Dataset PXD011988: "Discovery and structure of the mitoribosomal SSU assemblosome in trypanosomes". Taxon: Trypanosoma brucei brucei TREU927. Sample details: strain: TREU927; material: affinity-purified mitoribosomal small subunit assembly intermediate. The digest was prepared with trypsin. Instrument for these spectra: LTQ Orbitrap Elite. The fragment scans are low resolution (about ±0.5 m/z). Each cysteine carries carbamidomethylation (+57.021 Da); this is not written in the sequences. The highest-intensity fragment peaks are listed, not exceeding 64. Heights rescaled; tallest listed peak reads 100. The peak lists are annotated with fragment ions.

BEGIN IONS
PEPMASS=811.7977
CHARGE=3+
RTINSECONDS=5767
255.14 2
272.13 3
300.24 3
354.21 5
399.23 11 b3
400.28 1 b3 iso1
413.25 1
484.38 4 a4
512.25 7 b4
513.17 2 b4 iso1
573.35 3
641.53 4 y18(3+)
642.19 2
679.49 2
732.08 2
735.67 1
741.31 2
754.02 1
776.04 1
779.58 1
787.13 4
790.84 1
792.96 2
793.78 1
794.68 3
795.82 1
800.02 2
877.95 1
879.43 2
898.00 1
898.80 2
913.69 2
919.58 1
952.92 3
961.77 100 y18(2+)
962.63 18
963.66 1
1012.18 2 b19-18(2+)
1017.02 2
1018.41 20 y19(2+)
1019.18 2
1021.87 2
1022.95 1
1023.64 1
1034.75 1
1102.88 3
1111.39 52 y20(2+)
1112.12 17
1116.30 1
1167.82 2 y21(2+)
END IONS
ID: VLWIPAVAVIELLHTGNLTSMR
Confidence: 0.90
Molecular formula: C112H185N29O29S
Error: +4.1 ppm
Bonds covered: 4 of 21
Protein's organism: Trypanosoma brucei